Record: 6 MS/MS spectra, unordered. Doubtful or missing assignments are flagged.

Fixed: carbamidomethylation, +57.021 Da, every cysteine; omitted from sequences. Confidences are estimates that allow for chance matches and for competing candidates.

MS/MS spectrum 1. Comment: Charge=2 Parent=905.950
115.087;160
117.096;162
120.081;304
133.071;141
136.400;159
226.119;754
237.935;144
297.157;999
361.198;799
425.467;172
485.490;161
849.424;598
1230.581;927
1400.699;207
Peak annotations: 361.198 y2 +WR; 849.424 y6; 1230.581 y9 +SFF; 1400.699 y11 +AV; 226.119 internal PQ; 297.157 internal PQA; 120.081 imm(F)
Candidates, best first:
#1 ANPQAVSFFPIYDWR: 0.90
PTMs: none; Monoisotopic mass: 1809.8839 Da; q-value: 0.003; Residues whose order the peaks leave open: A1-Q4, A5-V6, S7-F9, P10-D13, W14-R15

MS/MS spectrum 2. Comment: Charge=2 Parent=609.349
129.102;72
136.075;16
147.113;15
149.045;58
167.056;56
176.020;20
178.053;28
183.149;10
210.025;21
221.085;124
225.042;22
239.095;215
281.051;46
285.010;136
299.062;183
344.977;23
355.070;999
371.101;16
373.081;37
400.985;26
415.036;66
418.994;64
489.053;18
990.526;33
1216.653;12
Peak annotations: 147.113 y1 +K; 990.526 y9; 129.102 y1-H2O
Candidates, best first:
#1 KVLMTQGEALK: 0.60
#2 something unlisted: 0.40

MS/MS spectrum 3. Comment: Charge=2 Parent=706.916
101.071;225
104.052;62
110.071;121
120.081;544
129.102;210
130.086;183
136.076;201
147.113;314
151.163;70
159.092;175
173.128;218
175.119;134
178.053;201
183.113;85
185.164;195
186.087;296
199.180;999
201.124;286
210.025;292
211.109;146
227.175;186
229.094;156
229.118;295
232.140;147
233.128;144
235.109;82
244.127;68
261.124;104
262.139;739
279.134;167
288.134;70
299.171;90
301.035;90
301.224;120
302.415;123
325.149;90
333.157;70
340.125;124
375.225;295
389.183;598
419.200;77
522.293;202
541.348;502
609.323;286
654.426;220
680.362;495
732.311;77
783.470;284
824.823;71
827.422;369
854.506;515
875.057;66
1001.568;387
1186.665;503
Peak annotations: 175.119 y1 +R; 232.140 y2 +G; 541.348 y5 +PIV; 654.426 y6 +L; 783.470 y7 +E; 854.506 y8 +A; 1001.568 y9 +F; 1186.665 y11 +GQ; 227.175 b2 +LI; 199.180 a2; 299.171 internal IGQ; 333.157 internal GQF; 101.071 imm(Q); 120.081 imm(F)
Candidates, best first:
#1 LIGQFAELPIVGR: 0.99
PTMs: none; Monoisotopic mass: 1411.8187 Da; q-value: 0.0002; Residues whose order the peaks leave open: G3-Q4, P9-V11

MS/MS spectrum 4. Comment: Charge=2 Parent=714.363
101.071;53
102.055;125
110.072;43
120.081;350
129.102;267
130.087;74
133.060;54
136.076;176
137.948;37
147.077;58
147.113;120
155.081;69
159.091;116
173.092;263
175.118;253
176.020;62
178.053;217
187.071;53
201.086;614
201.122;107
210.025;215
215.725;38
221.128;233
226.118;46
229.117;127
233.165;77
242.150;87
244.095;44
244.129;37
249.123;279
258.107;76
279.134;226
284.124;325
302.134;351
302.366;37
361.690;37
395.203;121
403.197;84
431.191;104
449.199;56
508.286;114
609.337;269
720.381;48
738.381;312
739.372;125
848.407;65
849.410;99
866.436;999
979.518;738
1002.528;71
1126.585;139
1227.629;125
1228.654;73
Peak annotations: 175.118 y1 +R; 395.203 y3 +GY; 508.286 y4 +I; 609.337 y5 +T; 738.381 y6 +E; 866.436 y7 +Q; 979.518 y8 +L; 1126.585 y9 +F; 1227.629 y10 +T; 201.086 b2 +AE; 302.134 b3 +T; 449.199 b4 +F; 849.410 y7-NH3; 284.124 b3-H2O; 431.191 b4-H2O; 173.092 a2; 221.128 internal TF-CO; 242.150 internal LQ; 249.123 internal TF; 258.107 internal QE; 101.071 imm(Q); 102.055 imm(E); 120.081 imm(F); 136.076 imm(Y)
Candidates, best first:
#1 AETFLQETIGYR: 0.99
PTMs: none; Monoisotopic mass: 1426.7092 Da; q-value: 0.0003; Residues whose order the peaks leave open: A1-E2, G10-Y11

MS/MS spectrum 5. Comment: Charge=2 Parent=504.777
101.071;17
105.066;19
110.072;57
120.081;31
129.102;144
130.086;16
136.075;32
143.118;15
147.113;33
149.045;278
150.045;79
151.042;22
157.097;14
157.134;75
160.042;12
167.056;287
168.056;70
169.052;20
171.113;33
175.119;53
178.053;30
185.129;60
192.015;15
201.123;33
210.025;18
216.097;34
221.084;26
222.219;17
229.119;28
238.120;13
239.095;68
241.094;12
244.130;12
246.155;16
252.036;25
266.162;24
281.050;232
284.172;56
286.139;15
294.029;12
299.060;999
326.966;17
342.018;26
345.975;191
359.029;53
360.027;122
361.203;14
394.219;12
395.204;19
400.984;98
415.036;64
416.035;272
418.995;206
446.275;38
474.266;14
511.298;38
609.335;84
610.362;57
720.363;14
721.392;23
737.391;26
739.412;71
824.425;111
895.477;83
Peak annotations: 175.119 y1 +R; 246.155 y2 +A; 446.275 y4 +TV; 609.335 y5 +Y; 737.391 y6 +Q; 824.425 y7 +S; 185.129 b2 +LA; 720.363 y6-NH3; 157.134 a2; 101.071 imm(Q); 136.075 imm(Y)
Candidates, best first:
#1 LASQYTVAR: 0.90
PTMs: none; Monoisotopic mass: 1007.5400 Da; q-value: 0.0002; Residues whose order the peaks leave open: L1-A2, T6-V7

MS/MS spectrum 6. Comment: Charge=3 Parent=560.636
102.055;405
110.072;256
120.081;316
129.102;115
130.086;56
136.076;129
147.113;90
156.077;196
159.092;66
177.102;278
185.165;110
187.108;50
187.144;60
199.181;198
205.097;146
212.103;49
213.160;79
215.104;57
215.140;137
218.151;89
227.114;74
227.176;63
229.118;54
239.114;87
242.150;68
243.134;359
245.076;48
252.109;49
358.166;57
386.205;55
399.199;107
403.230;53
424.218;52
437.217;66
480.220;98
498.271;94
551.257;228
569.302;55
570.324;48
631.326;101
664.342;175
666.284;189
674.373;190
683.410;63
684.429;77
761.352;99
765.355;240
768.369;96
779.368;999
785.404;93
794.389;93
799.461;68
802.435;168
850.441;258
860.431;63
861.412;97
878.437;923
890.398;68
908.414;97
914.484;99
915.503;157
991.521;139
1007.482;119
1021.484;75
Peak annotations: 156.077 y1 +H; 227.114 y2 +A; 399.199 y4 +AT; 498.271 y5 +V; 569.302 y6 +A; 570.324 b6; 683.410 b7 +L; 102.055 imm(E); 110.072 imm(H)
Candidates, best first:
#1 AKEVAALIDEAAVATAH: 0.90
PTMs: none; Monoisotopic mass: 1678.8890 Da; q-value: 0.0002; Residues whose order the peaks leave open: A1-A6, I8-A11, A14-T15

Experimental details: The protein sample was treated with trypsin for digestion. Source instrument: Orbitrap Fusion. Fragment peaks have been charge-reduced to 1+ wherever their charge could be determined.